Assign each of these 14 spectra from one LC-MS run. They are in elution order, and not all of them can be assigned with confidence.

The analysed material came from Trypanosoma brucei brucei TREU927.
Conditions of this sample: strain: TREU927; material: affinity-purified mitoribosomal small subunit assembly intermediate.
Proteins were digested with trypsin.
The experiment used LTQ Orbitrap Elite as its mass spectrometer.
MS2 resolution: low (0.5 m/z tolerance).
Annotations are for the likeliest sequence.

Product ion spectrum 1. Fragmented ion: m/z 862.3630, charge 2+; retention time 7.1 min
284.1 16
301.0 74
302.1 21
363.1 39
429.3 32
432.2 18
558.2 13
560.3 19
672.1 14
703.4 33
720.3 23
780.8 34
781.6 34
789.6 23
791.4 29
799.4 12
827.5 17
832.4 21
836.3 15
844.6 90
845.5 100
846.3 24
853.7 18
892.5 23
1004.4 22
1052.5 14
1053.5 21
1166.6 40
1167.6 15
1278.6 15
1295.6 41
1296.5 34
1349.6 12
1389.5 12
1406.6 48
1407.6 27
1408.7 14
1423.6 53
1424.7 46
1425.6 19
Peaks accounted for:
* 560.3 = y5
* 720.3 = y6 +C[Carbamidomethyl]
* 791.4 = y7 +A
* 892.5 = y8 +T
* 1052.5 = y9 +C[Carbamidomethyl]
* 1166.6 = y10 +N
* 1295.6 = y11 +E
* 1423.6 = y12 +Q
* 780.8 = y13++ +H
* 301.0 = b2 +YH
* 429.3 = b3 +Q
* 558.2 = b4 +E
* 832.4 = b6 +NC[Carbamidomethyl]
* 1004.4 = b8 +TA
* 1278.6 = b10 +C[Carbamidomethyl]N
* 1349.6 = b11 +A
* 789.6 = b13++ +LD
* 1406.6 = y12-NH3
* 703.4 = y6-NH3 or y12-H2O++
* 1167.6 = y10 13C
* 1296.5 = y11 13C
* 1407.6 = y12-NH3 13C
* 1424.7 = y12 13C
Suggested sequence: YHQENC[Carbamidomethyl]TAC[Carbamidomethyl]NALDK (prob. 99%)
Calculated mass: 1722.7090 Da

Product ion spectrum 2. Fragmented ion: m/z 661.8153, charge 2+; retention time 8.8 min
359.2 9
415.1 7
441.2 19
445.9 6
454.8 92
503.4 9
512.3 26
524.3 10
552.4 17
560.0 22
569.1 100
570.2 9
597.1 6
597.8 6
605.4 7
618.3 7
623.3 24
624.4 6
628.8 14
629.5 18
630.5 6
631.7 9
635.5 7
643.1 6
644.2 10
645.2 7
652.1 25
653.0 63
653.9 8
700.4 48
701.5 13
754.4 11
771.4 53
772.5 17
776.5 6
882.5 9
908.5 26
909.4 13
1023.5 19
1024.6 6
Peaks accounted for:
* 441.2 = y3 +HER
* 700.4 = y5 +MQ
* 771.4 = y6 +A
* 908.5 = y7 +H
* 454.8 = y7++
* 1023.5 = y8 +D
* 512.3 = y8++
* 569.1 = y9++ +L
* 618.3 = y10++ +V
* 552.4 = b5
* 623.3 = b6 +A
* 754.4 = b7 +M
* 882.5 = b8 +Q
* 445.9 = y7-H2O++
* 503.4 = y8-H2O++
* 560.0 = y9-H2O++
* 605.4 = b6-H2O
* 524.3 = a5
* 653.0 = prec-H2O++
* 624.4 = b6 13C
* 701.5 = y5 13C
* 772.5 = y6 13C
* 909.4 = y7 13C
* 1024.6 = y8 13C
Suggested sequence: SVLDHAMQHER (prob. 99%)
Calculated mass: 1321.6197 Da

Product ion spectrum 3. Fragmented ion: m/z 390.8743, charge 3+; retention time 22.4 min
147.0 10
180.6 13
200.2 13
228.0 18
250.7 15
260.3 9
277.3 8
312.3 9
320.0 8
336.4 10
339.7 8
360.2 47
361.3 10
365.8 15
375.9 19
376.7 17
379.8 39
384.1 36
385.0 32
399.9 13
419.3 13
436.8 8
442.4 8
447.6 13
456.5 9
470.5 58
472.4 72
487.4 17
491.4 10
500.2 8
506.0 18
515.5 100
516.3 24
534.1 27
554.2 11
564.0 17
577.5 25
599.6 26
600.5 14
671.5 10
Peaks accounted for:
* 147.0 = y1 +K
* 260.3 = y2 +L
* 487.4 = y4 +NI
* 671.5 = y6 +AL
* 336.4 = y6++
* 470.5 = y8++ +MH
* 506.0 = y9++ +A
* 500.2 = b4
* 250.7 = b4++
* 399.9 = b7++ +ALN
* 456.5 = b8++ +I
* 277.3 = b5-H2O++
Suggested sequence: C[Carbamidomethyl]AMHALNILK (prob. 99%)
Calculated mass: 1169.6049 Da

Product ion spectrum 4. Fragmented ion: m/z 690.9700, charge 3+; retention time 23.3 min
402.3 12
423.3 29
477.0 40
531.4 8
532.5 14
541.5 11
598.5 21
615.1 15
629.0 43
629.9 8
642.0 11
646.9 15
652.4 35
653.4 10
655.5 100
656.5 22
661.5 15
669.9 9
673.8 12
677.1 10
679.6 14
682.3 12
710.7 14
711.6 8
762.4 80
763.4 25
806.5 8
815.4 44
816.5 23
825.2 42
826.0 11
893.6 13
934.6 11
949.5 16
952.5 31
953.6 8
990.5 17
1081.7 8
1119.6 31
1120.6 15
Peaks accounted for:
* 423.3 = y3 +TFR
* 652.4 = y5 +ND
* 815.4 = y6 +Y
* 952.5 = y7 +H
* 477.0 = y7++
* 1081.7 = y8 +E
* 541.5 = y8++
* 655.5 = y10++ +PM
* 893.6 = y14++
* 762.4 = b6
* 990.5 = b8 +PM
* 1119.6 = b9 +E
* 629.0 = b10++ +H
* 825.2 = b13++ +YND
* 532.5 = y8-H2O++
* 653.4 = y5 13C
* 816.5 = y6 13C
* 953.6 = y7 13C
* 1120.6 = b9 13C
Suggested sequence: REPYSEPMEHYNDTFR (prob. 99%)
Calculated mass: 2069.8901 Da

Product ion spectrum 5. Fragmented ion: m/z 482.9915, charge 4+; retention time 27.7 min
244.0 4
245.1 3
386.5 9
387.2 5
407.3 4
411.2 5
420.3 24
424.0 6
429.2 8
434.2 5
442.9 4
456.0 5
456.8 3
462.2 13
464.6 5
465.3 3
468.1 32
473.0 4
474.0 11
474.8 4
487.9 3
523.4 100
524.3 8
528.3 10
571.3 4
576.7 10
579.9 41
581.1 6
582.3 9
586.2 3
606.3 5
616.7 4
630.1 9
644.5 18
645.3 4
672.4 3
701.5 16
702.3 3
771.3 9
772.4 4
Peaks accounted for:
* 244.0 = y2 +PK
* 487.9 = y8++
* 523.4 = y9++ +A
* 579.9 = y10++ +L
* 644.5 = y11++ +E
* 701.5 = y12++ +N
* 468.1 = y12+++
* 582.3 = y15+++ +DEV
* 429.2 = b4
* 528.3 = b5 +V
* 771.3 = b7 +NE
* 442.9 = b8++ +L
* 411.2 = b4-H2O
* 772.4 = b7 13C
Suggested sequence: LADEVNELANNVEHHPK (prob. 99%)
Calculated mass: 1927.9388 Da

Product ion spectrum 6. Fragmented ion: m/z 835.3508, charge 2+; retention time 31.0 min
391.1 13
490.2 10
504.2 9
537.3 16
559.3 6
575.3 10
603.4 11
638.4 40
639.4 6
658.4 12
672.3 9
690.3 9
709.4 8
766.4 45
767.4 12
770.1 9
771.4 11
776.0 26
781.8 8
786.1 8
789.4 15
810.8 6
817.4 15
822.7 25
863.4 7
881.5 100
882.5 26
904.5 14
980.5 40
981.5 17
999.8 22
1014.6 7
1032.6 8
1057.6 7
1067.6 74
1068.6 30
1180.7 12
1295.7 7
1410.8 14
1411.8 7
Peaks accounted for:
* 537.3 = y4
* 638.4 = y5 +T
* 709.4 = y6 +A
* 766.4 = y7 +G
* 881.5 = y8 +D
* 980.5 = y9 +V
* 1067.6 = y10 +S
* 1180.7 = y11 +L
* 1295.7 = y12 +D
* 1410.8 = y13 +D
* 786.1 = y14++ +C[Carbamidomethyl]
* 490.2 = b4
* 603.4 = b5 +L
* 690.3 = b6 +S
* 789.4 = b7 +V
* 904.5 = b8 +D
* 1032.6 = b10 +GA
* 863.4 = y8-H2O
* 672.3 = b6-H2O
* 771.4 = b7-H2O
* 1014.6 = b10-H2O
* 575.3 = a5
* 639.4 = y5 13C
* 767.4 = y7 13C
* 882.5 = y8 13C
* 981.5 = y9 13C
* 1068.6 = y10 13C
* 1411.8 = y13 13C
Suggested sequence: VC[Carbamidomethyl]DDLSVDGATC[Carbamidomethyl]AMR (prob. 99%)
Calculated mass: 1668.6906 Da

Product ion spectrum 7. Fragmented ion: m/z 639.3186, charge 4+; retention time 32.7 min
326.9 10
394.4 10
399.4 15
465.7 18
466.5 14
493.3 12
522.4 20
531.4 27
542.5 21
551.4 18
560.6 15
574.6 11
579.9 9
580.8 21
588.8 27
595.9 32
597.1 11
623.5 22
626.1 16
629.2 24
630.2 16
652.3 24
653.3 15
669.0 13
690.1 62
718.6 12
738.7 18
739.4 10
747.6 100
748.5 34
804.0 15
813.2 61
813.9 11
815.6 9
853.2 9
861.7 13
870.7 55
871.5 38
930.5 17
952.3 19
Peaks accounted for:
* 560.6 = y10++
* 595.9 = y11++ +A
* 690.1 = y13++ +ST
* 747.6 = y14++ +D
* 813.2 = y15++ +M
* 542.5 = y15+++
* 870.7 = y16++ +D
* 952.3 = y17++ +Y
* 551.4 = b5
* 652.3 = b6 +T
* 326.9 = b6++
* 815.6 = b7 +Y
* 930.5 = b8 +D
* 465.7 = b8++
* 531.4 = b9++ +M
* 588.8 = b10++ +D
* 718.6 = b13++ +STA
* 623.5 = b11-H2O++
Suggested sequence: LRAPLTYDMDSTAALHVPTHC[Carbamidomethyl]GK (prob. 90%)
Calculated mass: 2553.2468 Da

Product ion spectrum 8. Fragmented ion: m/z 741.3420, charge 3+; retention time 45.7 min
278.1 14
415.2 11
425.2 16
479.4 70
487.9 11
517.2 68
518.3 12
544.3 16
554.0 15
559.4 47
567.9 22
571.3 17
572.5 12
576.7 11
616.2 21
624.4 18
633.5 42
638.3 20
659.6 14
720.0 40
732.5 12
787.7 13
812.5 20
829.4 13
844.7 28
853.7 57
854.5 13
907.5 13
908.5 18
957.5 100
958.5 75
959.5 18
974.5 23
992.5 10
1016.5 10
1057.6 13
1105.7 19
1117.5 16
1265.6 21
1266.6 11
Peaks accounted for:
* 517.2 = y4
* 957.5 = y8
* 479.4 = y8++
* 1117.5 = y9 +C[Carbamidomethyl]
* 559.4 = y9++
* 659.6 = y11++ +SL
* 992.5 = b8
* 1105.7 = b9 +L
* 1265.6 = b10 +C[Carbamidomethyl]
* 633.5 = b10++
* 853.7 = b14++
* 974.5 = b8-H2O
* 544.3 = b9-H2O++
* 624.4 = b10-H2O++
* 844.7 = b14-H2O++
* 616.2 = y5 or y10++
* 518.3 = y4 13C
* 958.5 = y8 13C
* 1266.6 = b10 13C
Suggested sequence: EYRDEVLSLC[Carbamidomethyl]PDEVPNMR (prob. 90%)
Calculated mass: 2221.0144 Da

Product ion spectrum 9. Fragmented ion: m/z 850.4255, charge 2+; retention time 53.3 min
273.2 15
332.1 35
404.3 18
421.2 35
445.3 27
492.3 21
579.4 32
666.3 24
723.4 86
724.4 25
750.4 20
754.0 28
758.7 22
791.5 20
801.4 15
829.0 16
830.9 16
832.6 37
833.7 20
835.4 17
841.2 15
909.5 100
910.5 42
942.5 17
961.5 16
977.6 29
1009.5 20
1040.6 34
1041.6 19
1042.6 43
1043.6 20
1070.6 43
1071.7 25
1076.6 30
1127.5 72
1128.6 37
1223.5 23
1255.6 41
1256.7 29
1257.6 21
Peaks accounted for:
* 421.2 = y3 +FVR
* 492.3 = y4 +A
* 579.4 = y5 +S
* 666.3 = y6 +S
* 723.4 = y7 +G
* 909.5 = y9 +GE
* 1040.6 = y10 +M
* 1127.5 = y11 +S
* 1255.6 = y12 +Q
* 758.7 = y14++ +FI
* 332.1 = b3 +ALF
* 445.3 = b4 +I
* 791.5 = b7 +QSM
* 977.6 = b9 +GE
* 404.3 = y3-NH3
* 835.4 = y8-NH3
* 841.2 = prec-H2O++
* 724.4 = y7 13C
* 910.5 = y9 13C
* 1041.6 = y10 13C
* 1128.6 = y11 13C
* 1256.7 = y12 13C
Suggested sequence: ALFIQSMGEGSSAFVR (prob. 99%)
Calculated mass: 1698.8399 Da

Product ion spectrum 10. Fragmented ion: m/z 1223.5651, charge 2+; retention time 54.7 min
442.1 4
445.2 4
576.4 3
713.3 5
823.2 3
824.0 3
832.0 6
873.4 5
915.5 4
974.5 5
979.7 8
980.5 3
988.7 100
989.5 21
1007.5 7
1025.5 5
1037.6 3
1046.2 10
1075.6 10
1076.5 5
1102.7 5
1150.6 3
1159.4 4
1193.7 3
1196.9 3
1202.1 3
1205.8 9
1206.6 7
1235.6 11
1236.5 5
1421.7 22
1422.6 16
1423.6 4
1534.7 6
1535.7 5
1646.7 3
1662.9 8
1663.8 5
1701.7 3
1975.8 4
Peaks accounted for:
* 445.2 = y4
* 576.4 = y5 +M
* 713.3 = y6 +H
* 873.4 = y7 +C[Carbamidomethyl]
* 974.5 = y8 +T
* 1075.6 = y9 +T
* 1235.6 = y10 +C[Carbamidomethyl]
* 1421.7 = y11 +W
* 1534.7 = y12 +L
* 1662.9 = y13 +Q
* 832.0 = y13++
* 1975.8 = y16 +PTD
* 988.7 = y16++
* 1046.2 = y17++ +D
* 1102.7 = y18++ +L
* 1025.5 = b9
* 1007.5 = b9-H2O
* 1193.7 = b10-H2O
* 1076.5 = y9 13C
* 1236.5 = y10 13C
* 1422.6 = y11 13C
* 1535.7 = y12 13C
* 1663.8 = y13 13C
Suggested sequence: ELLDPTDQLWC[Carbamidomethyl]TTC[Carbamidomethyl]HMAVQK (prob. 99%)
Calculated mass: 2445.1127 Da

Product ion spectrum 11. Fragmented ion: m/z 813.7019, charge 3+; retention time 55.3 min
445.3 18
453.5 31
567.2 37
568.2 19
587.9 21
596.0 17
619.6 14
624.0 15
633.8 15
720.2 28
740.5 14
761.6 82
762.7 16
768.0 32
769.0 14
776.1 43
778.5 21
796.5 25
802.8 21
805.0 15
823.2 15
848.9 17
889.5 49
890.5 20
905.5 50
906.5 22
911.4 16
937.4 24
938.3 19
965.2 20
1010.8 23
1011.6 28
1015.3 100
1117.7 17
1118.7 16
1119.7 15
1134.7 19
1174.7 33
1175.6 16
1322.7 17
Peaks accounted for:
* 889.5 = y7
* 445.3 = y7++
* 567.2 = y9++ +PM[Oxidation]
* 596.0 = y10++ +G
* 1010.8 = y17++
* 1015.3 = b9
* 776.1 = b14++
* 890.5 = y7 13C
Suggested sequence: GQHPSYDMVYAGPM[Oxidation]PEIFPMR (prob. 35%); GQHPSYDM[Oxidation]VYAGPMPEIFPMR (prob. 30%); GQHPSYDMVYAGPMPEIFPM[Oxidation]R (prob. 25%)

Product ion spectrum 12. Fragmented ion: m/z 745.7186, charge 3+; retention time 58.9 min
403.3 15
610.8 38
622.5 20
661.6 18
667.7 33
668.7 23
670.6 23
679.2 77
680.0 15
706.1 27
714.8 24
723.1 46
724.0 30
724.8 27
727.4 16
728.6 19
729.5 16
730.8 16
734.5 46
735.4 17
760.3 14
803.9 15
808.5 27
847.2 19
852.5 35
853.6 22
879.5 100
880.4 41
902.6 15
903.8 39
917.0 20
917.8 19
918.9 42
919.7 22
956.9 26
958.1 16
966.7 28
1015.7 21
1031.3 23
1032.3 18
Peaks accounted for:
* 403.3 = y3 +VER
* 661.6 = y5 +EE
* 808.5 = y6 +M[Oxidation]
* 879.5 = y7 +A
* 610.8 = y10++ +NNL
* 1015.7 = b8
* 622.5 = b10++ +NN
* 679.2 = b11++ +L
* 714.8 = b12++ +A
* 917.0 = b15++ +M[Oxidation]EE
* 966.7 = b16++ +V
* 852.5 = b14++ or b7
* 1031.3 = b17++ or y17-H2O++
* 880.4 = y7 13C
Suggested sequence: RLQLVELYNNLAM[Oxidation]EEVER (prob. 99%)
Calculated mass: 2234.1365 Da

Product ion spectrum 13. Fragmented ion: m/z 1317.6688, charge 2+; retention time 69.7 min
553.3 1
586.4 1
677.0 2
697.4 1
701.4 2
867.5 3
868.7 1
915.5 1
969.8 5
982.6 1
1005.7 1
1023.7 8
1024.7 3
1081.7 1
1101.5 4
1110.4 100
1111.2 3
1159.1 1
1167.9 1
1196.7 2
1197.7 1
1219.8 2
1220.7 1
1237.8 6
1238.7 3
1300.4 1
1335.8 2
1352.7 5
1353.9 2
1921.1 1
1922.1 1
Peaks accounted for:
* 1023.7 = y9
* 1237.8 = y11 +VD
* 1352.7 = y12 +D
* 677.0 = y12++
* 969.8 = y17++
* 1110.4 = y20++ +PAI
* 697.4 = b6
* 1219.8 = y11-H2O
* 1024.7 = y9 13C
* 1238.7 = y11 13C
* 1353.9 = y12 13C
Suggested sequence: NWDPAIPLFLDDVDEQGRPAPLR (prob. 90%)
Calculated mass: 2633.3238 Da

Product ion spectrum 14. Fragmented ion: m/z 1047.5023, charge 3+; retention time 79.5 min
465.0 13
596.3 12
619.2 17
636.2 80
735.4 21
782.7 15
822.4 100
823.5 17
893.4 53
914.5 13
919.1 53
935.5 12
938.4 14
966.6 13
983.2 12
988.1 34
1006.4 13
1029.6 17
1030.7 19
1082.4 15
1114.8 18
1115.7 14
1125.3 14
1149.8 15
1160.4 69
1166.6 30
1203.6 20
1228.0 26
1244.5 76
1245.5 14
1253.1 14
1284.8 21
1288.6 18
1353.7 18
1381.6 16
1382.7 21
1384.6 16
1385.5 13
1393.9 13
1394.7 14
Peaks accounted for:
* 636.2 = y5
* 735.4 = y6 +V
* 822.4 = y7 +S
* 893.4 = y8 +A
* 1006.4 = y9 +L
* 1166.6 = y10 +C[Carbamidomethyl]
* 1114.8 = y20++
* 1288.6 = y23++ +SC[Carbamidomethyl]T
* 1393.9 = y25++ +PL
* 1381.6 = b13
* 938.4 = b17++
* 988.1 = b18++ +V
* 1160.4 = b21++ +C[Carbamidomethyl]LA
* 1203.6 = b22++ +S
* 1253.1 = b23++ +V
* 619.2 = y5-NH3
* 935.5 = y17-H2O++
* 1384.6 = y25-H2O++
* 782.7 = b15-H2O++
* 1353.7 = b25++ or a13
* 823.5 = y7 13C
Suggested sequence: LLQPLSC[Carbamidomethyl]TPQDGALSMYVC[Carbamidomethyl]LASVNSEMR (prob. 90%)
Calculated mass: 3139.4810 Da